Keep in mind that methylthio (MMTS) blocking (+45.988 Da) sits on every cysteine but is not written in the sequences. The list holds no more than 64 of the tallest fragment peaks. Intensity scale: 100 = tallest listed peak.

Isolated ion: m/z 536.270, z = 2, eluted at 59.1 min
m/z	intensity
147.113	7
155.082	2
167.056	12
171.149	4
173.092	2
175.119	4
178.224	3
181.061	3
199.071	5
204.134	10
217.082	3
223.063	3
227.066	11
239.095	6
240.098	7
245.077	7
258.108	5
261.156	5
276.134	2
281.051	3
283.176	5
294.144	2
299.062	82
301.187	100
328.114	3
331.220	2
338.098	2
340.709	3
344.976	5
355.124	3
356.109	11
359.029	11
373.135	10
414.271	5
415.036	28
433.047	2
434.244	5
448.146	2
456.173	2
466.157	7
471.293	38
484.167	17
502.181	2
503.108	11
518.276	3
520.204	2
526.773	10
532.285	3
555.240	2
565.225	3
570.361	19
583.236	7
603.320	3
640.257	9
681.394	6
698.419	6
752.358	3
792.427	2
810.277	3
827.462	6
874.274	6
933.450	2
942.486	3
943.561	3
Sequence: Q(+0.98)DEQVGLPGK
Estimated probability: 0.99
Modified residues: deamidation on Q1 | Chemical formula: C45H74N12O18 | Theoretical neutral mass: 1070.5244 Da | Matched intensity: 53% | Cleavages seen: 9 of 9 | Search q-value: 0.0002 | Protein match: DNA topoisomerase 2-alpha (Top2a, Q01320) | Protein's organism: Mus musculus | Order not shown by the fragments: none
Peak assignments: 147.113 [y1]; 155.082 [internal PG]; 204.134 [y2]; 217.082 [a2]; 227.066 [b2-H2O]; 240.098 [internal EQ-H2O]; 245.077 [b2]; 258.108 [internal EQ]; 283.176 [y3-H2O]; 301.187 [y3]; 355.124 [internal DEQ-H2O]; 356.109 [b3-H2O]; 373.135 [internal DEQ]; 414.271 [y4]; 471.293 [y5]; 484.167 [b4-H2O]; 502.181 [b4]; 570.361 [y6]; 583.236 [b5-H2O]; 640.257 [b6-H2O]; 681.394 [y7-NH3]; 698.419 [y7]; 827.462 [y8]; 942.486 [y9]

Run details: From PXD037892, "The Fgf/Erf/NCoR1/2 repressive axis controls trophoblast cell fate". The analysed material came from Mus musculus. Experimental condition: strain: TSGFP trophoblast stem cell line; material: trophoblast stem cells; genotype: Tbl1x-3xFlag overexpression; treatment: PD0325901; dose: 3 µM; extract: anti-FLAG co-immunoprecipitation of nuclear extract, on-bead digest; method: Orbitrap Fusion Lumos. Proteolysis was carried out with trypsin. Fragmentation was carried out by HCD.